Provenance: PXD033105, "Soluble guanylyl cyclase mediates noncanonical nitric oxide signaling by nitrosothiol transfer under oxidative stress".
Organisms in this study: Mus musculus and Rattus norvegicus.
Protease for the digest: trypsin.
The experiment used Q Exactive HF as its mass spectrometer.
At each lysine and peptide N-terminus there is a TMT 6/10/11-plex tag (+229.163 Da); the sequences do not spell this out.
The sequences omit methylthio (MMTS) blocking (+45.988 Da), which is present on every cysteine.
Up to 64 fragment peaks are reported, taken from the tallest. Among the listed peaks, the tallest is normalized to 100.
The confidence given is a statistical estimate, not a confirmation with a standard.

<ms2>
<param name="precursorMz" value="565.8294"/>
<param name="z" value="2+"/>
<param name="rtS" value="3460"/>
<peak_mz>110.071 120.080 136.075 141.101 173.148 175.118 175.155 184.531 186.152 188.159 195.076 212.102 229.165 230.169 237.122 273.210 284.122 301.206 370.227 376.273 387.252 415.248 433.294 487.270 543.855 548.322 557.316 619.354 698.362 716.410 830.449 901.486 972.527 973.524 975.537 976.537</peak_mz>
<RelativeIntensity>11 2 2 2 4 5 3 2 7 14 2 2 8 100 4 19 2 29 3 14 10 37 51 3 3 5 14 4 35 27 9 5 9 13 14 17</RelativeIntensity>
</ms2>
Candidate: ANPADGK [99%]
Modifications: only the fixed ones
Elemental formula: C43[13C]8H85N11[15N]2O15
Precursor mass error: -4.8 ppm
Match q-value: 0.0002
Measured neutral mass: 1129.644 Da
Order taken from the database: none
Identified fragments: int NP (212.102), whole tag (230.169), a1 (273.210), int PAD (284.122), b1 (301.206), y1 (376.273), a2 (387.252), b2 (415.248), y2 (433.294), y3 (548.322), p-NH3++ (557.316), y4 (619.354), b5 (698.362), y5 (716.410), y6 (830.449)